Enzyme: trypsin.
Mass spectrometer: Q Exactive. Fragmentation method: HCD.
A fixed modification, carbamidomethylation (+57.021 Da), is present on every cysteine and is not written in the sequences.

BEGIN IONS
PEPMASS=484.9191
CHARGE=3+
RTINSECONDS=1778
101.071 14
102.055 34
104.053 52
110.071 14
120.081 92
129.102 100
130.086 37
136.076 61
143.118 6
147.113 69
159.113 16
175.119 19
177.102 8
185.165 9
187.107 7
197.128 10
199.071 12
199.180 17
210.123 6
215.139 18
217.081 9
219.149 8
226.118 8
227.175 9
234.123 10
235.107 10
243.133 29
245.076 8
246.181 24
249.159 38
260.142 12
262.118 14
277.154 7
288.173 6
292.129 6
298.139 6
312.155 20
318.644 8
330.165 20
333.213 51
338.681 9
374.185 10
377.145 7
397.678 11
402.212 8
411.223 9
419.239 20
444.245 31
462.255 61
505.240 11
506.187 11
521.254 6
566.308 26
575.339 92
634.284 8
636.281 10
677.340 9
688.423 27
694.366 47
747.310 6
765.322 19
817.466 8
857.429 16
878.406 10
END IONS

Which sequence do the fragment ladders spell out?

Taking the precursor at m/z 484.9191 with its charge of 3+, we get a neutral mass of 1451.735 Da.

Beginning at water plus a proton (19.018), read the y ions from the C-terminus:
y1 147.113: +128.095 = K
y2 246.181: +99.068 = V
y3 333.213: +87.032 = S
y4 462.255: +129.042 = E
y5 575.339: +113.084 = L/I
y6 688.423: +113.084 = L/I
y7 817.466: +129.043 = E
From the last y ion up to MH+: 635.28 = a gap, left open

Start at 1.007 (a proton) and follow the b series from the N-terminus:
b2 260.142: +259.135 = a mass that would fit K + M
b3 374.185: +114.043 = N
b4 521.254: +147.069 = F
b5 636.281: +115.027 = D
b6 765.322: +129.041 = E
b7 878.406: +113.084 = L/I

Sequence with mass gaps: (259.135 Da)NFDELLESVK. Read L as L or I.

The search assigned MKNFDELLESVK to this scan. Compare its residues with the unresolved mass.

The gap of 259.135 is MK, calculated 259.135.
Whole peptide: calculated 1451.733 Da, measured 1451.735.

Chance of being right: 0.99
Annotation:
147.113 y1
246.181 y2
333.213 y3
462.255 y4
575.339 y5
288.173 y5++
688.423 y6
817.466 y7
260.142 b2
374.185 b3
521.254 b4
636.281 b5
318.644 b5++
765.322 b6
878.406 b7
129.102 y1-H2O
130.086 y1-NH3
444.245 y4-H2O
747.310 b6-H2O
159.113 int(SV-CO)
187.107 int(SV)
199.071 int(ES-H2O)
199.180 int(LL-CO)
215.139 int(EL-CO)
217.081 int(ES)
227.175 int(LL)
234.123 int(NF-CO)
243.133 int(EL)
245.076 int(DE)
262.118 int(NF)
312.155 int(LES-H2O)
330.165 int(LES)
377.145 int(NFD)
505.240 int(KNFD)
506.187 int(NFDE)
102.055 Imm-E
104.053 Imm-M
120.081 Imm-F
Probable second peptide in the scan: LYQFPFR (2+), giving y1 175.119, b2 277.154, y3 419.239, y4 566.308, y5 694.366, y6 857.429